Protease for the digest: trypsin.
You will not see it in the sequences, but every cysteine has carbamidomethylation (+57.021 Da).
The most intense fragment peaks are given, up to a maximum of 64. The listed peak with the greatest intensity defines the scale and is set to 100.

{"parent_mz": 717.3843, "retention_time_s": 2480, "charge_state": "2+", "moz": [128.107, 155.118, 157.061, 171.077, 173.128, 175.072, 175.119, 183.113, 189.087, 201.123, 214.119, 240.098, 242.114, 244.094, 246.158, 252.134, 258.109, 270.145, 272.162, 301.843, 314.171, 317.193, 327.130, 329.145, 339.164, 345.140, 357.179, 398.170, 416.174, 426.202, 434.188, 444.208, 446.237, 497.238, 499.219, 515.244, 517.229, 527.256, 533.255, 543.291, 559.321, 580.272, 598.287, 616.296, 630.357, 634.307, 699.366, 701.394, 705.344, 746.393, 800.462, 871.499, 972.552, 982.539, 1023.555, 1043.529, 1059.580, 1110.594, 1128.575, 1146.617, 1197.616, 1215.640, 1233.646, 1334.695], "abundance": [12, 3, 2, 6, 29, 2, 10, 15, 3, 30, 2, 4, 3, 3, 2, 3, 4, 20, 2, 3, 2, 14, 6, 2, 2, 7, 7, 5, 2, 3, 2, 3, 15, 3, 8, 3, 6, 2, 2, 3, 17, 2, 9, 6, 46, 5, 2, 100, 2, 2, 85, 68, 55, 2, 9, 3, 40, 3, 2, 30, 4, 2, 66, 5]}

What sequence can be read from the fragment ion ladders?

Precursor (2+) at m/z 717.3843: neutral mass 1432.754 Da.

y series (read from the C-terminus; start 19.018, water plus a proton):
y1 175.119: +156.101 = R
y2 246.158: +71.039 = A
y3 317.193: +71.035 = A
y4 446.237: +129.044 = E
y5 559.321: +113.084 = L/I
y6 630.357: +71.036 = A
y7 701.394: +71.037 = A
y8 800.462: +99.068 = V
y9 871.499: +71.037 = A
y10 972.552: +101.053 = T
y11 1059.580: +87.028 = S
y12 1146.617: +87.037 = S
y13 1233.646: +87.029 = S
y14 1334.695: +101.049 = T
Step from the last y ion to MH+: 99.07 = V

b fragments, read from the N-terminus, starting with one proton (1.007):
b2 201.123: +200.116 = tentatively L/I + S, or T + V, order unknown
b(n) 634.307: +433.184 = an open gap

Calculated mass 1432.752 Da; matched peptide VTSSSTAVAALEAAR. The mass differences alone cannot distinguish L from I.

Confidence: almost certain, 99%
Marked peaks: y1 +R = 175.12, y2 +A = 246.16, y3 +A = 317.19, y4 +E = 446.24, y5 +L = 559.32, y6 +A = 630.36, y7 +A = 701.39, y8 +V = 800.46, y9 +A = 871.50, y10 +T = 972.55, y11 +S = 1059.58, y12 +S = 1146.62, y13 +S = 1233.65, y14 +T = 1334.70, b2 +VT = 201.12, b7 = 634.31, y13-H2O = 1215.64, b2-H2O = 183.11, b3-H2O = 270.15, b4-H2O = 357.18, b5-H2O = 444.21, b7-H2O = 616.30, a2 = 173.13, internal SS-H2O = 157.06, internal TS-H2O = 171.08, internal SS = 175.07, internal TS = 189.09, internal TAV = 272.16, internal ALE = 314.17